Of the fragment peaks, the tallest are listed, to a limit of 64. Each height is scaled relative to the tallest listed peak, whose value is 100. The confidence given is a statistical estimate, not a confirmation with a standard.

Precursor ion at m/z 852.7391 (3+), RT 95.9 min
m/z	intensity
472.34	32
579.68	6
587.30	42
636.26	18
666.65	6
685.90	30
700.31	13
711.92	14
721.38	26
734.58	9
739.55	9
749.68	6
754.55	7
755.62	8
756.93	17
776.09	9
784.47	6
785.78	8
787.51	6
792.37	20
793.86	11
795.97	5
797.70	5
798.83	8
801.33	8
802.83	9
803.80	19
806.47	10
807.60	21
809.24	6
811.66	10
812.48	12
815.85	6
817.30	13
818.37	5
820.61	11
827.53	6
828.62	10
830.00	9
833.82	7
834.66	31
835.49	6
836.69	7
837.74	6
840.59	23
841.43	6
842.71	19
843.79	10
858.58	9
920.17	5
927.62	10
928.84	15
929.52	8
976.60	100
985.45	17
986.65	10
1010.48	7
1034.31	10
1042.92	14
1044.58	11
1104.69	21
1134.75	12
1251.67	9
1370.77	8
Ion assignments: [(472.34, "y(4)"), (587.30, "y(5) +D"), (700.31, "y(6) +I"), (801.33, "y(7) +T"), (858.58, "y(8) +G"), (1044.58, "y(10) +AD"), (927.62, "b(6)"), (1370.77, "b(10)"), (721.38, "b(11)++ +A"), (756.93, "b(12)++ +A"), (792.37, "b(13)++ +A"), (928.84, "b(16)++ +DGT"), (985.45, "b(17)++ +I"), (1042.92, "b(18)++ +D"), (784.47, "y(7)-NH3"), (920.17, "b(16)-H2O++"), (976.60, "b(17)-H2O++")]
Candidate peptides:
1) (+304.21)-DASM(+15.99)AMC(+57.02)ALVAAADGTIDPAER - low, 60%
2) (+304.21)-DASMAM(+15.99)C(+57.02)ALVAAADGTIDPAER - very low, 30%
Positional isomers that this scan does not fully resolve.
Taxon: Streptomyces venezuelae

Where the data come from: The sample originates from Streptomyces venezuelae. Protease used: trypsin. Mass spectrometer: Orbitrap Eclipse. Fragmentation method: CID. The fragment scans are low resolution (about ±0.5 m/z).